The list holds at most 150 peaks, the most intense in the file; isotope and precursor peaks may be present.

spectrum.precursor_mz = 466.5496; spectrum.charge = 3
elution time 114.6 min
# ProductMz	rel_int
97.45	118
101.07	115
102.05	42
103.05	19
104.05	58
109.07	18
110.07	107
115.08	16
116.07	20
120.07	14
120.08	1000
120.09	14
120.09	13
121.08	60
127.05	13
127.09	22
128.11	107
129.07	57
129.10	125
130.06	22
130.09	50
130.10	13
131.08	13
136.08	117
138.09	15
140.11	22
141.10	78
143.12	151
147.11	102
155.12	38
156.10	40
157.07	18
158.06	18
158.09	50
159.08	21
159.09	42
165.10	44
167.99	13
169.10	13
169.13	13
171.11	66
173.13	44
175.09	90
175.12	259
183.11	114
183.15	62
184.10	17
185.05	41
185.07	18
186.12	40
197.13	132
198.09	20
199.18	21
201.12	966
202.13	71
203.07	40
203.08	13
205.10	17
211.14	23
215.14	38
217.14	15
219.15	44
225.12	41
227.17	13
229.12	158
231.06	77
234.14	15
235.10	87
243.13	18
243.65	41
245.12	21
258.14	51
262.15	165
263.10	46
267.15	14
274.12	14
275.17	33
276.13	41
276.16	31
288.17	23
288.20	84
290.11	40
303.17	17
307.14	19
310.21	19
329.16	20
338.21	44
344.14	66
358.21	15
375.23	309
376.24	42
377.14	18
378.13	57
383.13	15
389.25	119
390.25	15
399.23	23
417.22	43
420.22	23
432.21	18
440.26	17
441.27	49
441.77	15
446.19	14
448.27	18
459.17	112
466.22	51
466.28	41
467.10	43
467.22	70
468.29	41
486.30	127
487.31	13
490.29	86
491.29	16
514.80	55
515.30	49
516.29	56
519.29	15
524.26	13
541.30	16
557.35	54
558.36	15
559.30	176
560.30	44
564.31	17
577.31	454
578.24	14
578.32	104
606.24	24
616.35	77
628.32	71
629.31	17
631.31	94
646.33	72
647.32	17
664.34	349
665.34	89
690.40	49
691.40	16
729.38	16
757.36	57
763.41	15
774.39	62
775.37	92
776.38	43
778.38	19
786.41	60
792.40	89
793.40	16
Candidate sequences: {"DLDDFQSW(ox)LSR": "90%"}
Chemical formula: C61H88N16O22
Calculated monoisotopic mass: 1396.6259 Da
Precursor error: +0.8 ppm
Explained intensity: 54%
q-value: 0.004
Source protein: Spectrin beta chain, non-erythrocytic 1 (Sptbn1, Q62261)
Taxon: Mus musculus
Precursor neutral mass: 1396.627 Da
Peak identities: 175.12 [y1]; 262.15 [y2]; 375.23 [y3]; 577.31 [y4]; 664.34 [y5]; 792.40 [y6]; 229.12 [b2]; 344.14 [b3]; 459.17 [b4]; 606.24 [b5]; 158.09 [y1-NH3]; 245.12 [y2-NH3]; 358.21 [y3-NH3]; 559.30 [y4-H2O]; 646.33 [y5-H2O]; 774.39 [y6-H2O]; 775.37 [y6-NH3]; 201.12 [a2]; 203.07 [DD-CO internal]; 231.06 [DD internal]; 263.10 [DF internal]; 276.13 [FQ internal]; 290.11 [SW(ox) internal]; 378.13 [DDF internal]; 101.07 [immonium Q]; 120.08 [immonium F]; 159.09 [immonium W]; 121.08 [immonium F M+1]; 202.13 [a2 M+1]; 376.24 [y3 M+1]; 560.30 [y4-H2O M+1]; 578.32 [y4 M+1]; 647.32 [y5-H2O M+1]; 665.34 [y5 M+1]; 776.38 [y6-NH3 M+1]; 793.40 [y6 M+1]

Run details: The sample was sourced from Mus musculus. Recorded for this sample: material: whole brain lysate immunoprecipitate; treatment: anti-Gαo IP, GTPγS; dose: 100 µM nucleotide; extract: gel plug in-gel tryptic digest. The digest was prepared with trypsin. Instrument = Q Exactive Plus; fragmentation = HCD.